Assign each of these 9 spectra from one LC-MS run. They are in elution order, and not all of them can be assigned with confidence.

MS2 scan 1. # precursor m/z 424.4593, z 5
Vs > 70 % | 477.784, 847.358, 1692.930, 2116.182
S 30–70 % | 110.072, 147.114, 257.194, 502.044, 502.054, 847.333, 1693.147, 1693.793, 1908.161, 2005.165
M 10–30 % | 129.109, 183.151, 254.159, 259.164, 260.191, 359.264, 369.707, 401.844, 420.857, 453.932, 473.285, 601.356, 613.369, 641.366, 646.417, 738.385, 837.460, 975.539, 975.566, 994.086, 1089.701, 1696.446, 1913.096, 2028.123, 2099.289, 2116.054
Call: LPPRHLHVVHTGKTSVVIK (fairly confident)
Molecular formula: C97H164N30O23
Theoretical neutral mass: 2117.2586 Da
Explained intensity: 25%
Protein's organism: Homo sapiens
Observed mass: 2117.260 Da
Peak identities: 147.114 is y1, 359.264 is y3, 646.417 is y6, 1908.161 is y17, 2005.165 is y18, 401.844 is y18 5+, 601.356 is b5, 994.086 is y18-H2O 2+, 183.151 is a2, 420.857 is precursor-H2O 5+, 641.366 is int(PRHLH), 110.072 is imm. H

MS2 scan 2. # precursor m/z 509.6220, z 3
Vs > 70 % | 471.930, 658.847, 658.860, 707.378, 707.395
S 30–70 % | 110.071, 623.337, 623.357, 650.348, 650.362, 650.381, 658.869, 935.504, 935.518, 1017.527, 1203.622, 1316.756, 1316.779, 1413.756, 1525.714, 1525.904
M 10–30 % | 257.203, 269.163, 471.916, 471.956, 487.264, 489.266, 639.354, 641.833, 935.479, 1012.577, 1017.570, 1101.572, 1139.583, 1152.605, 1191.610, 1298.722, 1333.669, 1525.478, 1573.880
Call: LPAGPRPSTPGRAHL (fairly confident)
Molecular formula: C67H111N23O18
Theoretical neutral mass: 1525.8477 Da
Explained intensity: 37%
Protein's organism: Homo sapiens
Observed mass: 1525.844 Da
Peak identities: 269.163 is y2, 650.381 is y6, 935.504 is y9, 623.337 is y12 2+, 658.860 is y13 2+, 1413.756 is y14, 707.395 is y14 2+, 471.930 is y14 3+, 1298.722 is y13-H2O, 650.348 is y13-NH3 2+, 110.071 is imm. H

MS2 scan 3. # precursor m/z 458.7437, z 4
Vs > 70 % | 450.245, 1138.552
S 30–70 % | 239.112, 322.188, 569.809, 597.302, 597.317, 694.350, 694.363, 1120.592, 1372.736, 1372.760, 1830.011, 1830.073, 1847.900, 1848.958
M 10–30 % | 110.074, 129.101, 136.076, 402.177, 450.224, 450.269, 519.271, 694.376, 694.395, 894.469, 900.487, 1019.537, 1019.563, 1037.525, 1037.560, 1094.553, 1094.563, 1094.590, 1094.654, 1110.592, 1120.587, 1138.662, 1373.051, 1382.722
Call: THKGEIRGASTPFQFR (fairly confident)
Molecular formula: C81H126N26O23
Theoretical neutral mass: 1830.9489 Da
Explained intensity: 31%
Protein's organism: Homo sapiens
Observed mass: 1830.946 Da
Peak identities: 322.188 is y2, 450.245 is y3, 597.317 is y4, 694.363 is y5, 239.112 is b2, 1037.560 is b10, 519.271 is b10 2+, 569.809 is b11 2+, 1382.722 is b13, 1019.537 is b10-H2O, 1120.587 is b11-H2O, 110.074 is imm. H

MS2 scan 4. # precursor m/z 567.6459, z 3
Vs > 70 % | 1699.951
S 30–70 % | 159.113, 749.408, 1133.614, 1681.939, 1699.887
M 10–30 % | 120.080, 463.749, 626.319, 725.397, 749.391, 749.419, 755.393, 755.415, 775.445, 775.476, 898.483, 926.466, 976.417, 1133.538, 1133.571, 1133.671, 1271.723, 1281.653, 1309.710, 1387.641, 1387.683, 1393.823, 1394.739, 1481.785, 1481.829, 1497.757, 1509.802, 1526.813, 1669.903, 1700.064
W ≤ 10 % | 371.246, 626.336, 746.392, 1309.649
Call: SVSRPGRGEPRFISVG (tentative)
Observed mass: 1699.916 Da
Peak identities: 775.445 is y7, 926.466 is b9, 463.749 is b9 2+, 1526.813 is b14, 749.408 is y14-NH3 2+, 1509.802 is b14-NH3, 755.393 is b14-NH3 2+, 159.113 is a2, 898.483 is a9, 120.080 is imm. F

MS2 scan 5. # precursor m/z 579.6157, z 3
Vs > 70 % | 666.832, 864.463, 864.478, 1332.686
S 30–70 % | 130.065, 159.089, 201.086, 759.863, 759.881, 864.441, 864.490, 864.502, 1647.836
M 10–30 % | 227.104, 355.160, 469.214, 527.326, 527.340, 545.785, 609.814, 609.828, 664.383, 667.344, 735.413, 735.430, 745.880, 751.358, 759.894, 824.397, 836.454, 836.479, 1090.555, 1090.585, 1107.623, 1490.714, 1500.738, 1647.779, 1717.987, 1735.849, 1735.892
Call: SALVRHAEPEQNWEA (confident)
Molecular formula: C75H113N23O25
Theoretical neutral mass: 1735.8278 Da
Explained intensity: 51%
Protein's organism: Homo sapiens
Observed mass: 1735.825 Da
Peak identities: 527.326 is b5, 664.383 is b6, 735.430 is b7, 864.463 is b8, 1090.555 is b10, 545.785 is b10 2+, 609.814 is b11 2+, 1332.686 is b12, 666.832 is b12 2+, 759.881 is b13 2+, 1647.779 is b14, 824.397 is b14 2+, 201.086 is y2-H2O, 1500.738 is b13-H2O, 751.358 is b13-NH3 2+, 227.104 is int(EP), 355.160 is int(PEQ), 159.089 is imm. W

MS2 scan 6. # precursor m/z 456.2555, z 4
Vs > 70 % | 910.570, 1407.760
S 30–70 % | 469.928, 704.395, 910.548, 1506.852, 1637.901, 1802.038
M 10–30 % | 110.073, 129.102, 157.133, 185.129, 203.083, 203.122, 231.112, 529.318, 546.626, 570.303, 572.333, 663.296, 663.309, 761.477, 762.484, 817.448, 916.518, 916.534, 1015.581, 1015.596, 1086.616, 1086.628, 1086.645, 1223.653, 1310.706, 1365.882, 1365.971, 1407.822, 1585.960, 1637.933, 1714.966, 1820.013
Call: LAMVPSHAVVARTVGGKE (confident)
Molecular formula: C79H136N24O23S
Theoretical neutral mass: 1820.9931 Da
Explained intensity: 44%
Protein's organism: Bos taurus
Observed mass: 1820.993 Da
Peak identities: 817.448 is y8, 916.518 is y9, 1015.596 is y10, 1086.628 is y11, 1310.706 is y13, 1407.760 is y14, 704.395 is y14 2+, 469.928 is y14 3+, 1506.852 is y15, 1637.901 is y16, 546.626 is y16 3+, 570.303 is y17 3+, 185.129 is b2, 157.133 is a2, 203.083 is int(AM), 110.073 is imm. H

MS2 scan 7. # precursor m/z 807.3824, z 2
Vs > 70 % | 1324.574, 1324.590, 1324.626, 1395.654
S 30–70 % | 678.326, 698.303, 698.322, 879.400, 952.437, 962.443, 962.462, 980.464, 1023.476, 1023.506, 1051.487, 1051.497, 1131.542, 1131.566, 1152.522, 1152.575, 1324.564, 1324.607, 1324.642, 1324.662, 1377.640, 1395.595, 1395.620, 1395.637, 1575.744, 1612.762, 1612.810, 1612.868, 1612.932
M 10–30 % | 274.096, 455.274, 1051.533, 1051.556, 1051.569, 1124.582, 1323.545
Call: NIRYMSGGTATGDAIS (fairly confident)
Molecular formula: C66H108N20O25S
Theoretical neutral mass: 1612.7515 Da
Explained intensity: 25%
Protein's organism: Homo sapiens
Observed mass: 1612.750 Da
Peak identities: 678.326 is b5, 879.400 is b8, 980.464 is b9, 1051.497 is b10, 1324.590 is b13, 1395.637 is b14, 698.322 is b14 2+, 962.443 is b9-H2O, 1377.640 is b14-H2O, 1023.506 is a10

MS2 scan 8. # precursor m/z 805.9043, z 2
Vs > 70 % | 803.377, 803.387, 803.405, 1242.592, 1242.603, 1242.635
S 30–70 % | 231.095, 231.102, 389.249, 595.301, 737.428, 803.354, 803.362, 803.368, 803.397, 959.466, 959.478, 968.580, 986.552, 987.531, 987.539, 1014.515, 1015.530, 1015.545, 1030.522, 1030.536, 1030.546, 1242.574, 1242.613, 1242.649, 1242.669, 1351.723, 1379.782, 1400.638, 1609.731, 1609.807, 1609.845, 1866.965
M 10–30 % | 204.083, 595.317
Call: LPASPDAGVPSDDTLR (fairly confident)
Molecular formula: C68H111N19O26
Theoretical neutral mass: 1609.7948 Da
Explained intensity: 16%
Protein's organism: Homo sapiens
Observed mass: 1609.794 Da
Peak identities: 389.249 is y3, 803.387 is y7, 959.478 is y9, 1030.522 is y10, 1242.592 is y12

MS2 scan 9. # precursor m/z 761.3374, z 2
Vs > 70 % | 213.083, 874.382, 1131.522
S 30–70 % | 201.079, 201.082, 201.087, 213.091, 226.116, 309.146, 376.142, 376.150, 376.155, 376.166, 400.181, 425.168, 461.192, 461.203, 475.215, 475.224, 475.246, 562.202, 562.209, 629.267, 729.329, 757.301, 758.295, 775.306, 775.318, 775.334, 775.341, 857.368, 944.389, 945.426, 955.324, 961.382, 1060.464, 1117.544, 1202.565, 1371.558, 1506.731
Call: GEPDYVNGEVAATEA (fairly confident)
Molecular formula: C64H96N16O27
Theoretical neutral mass: 1520.6631 Da
Explained intensity: 19%
Protein's organism: Homo sapiens
Observed mass: 1520.660 Da
Peak identities: 562.209 is b5, 775.318 is b7, 961.382 is b9, 1060.464 is b10, 201.087 is y2-H2O, 729.329 is y8-H2O, 757.301 is b7-H2O, 758.295 is b7-NH3

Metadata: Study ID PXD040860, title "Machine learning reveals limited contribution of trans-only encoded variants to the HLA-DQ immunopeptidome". This sample is of Homo sapiens origin. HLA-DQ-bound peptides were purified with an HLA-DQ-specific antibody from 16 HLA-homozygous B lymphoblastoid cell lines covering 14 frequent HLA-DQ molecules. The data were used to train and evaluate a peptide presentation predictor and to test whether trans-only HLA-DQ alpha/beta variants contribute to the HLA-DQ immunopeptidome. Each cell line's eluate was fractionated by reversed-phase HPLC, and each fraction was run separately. Sample conditions: run type: fraction series; strain: IHW09043; material: HLA-homozygous B lymphoblastoid cells; medium: RPMI with 15% fetal bovine serum and sodium pyruvate; extract: HLA-DQ-bound peptides (SPVL3 antibody affinity eluate); fraction: RP-HPLC fraction 19. The spectra come from peptides that were not subjected to protease digestion. MS used: TripleTOF 5600.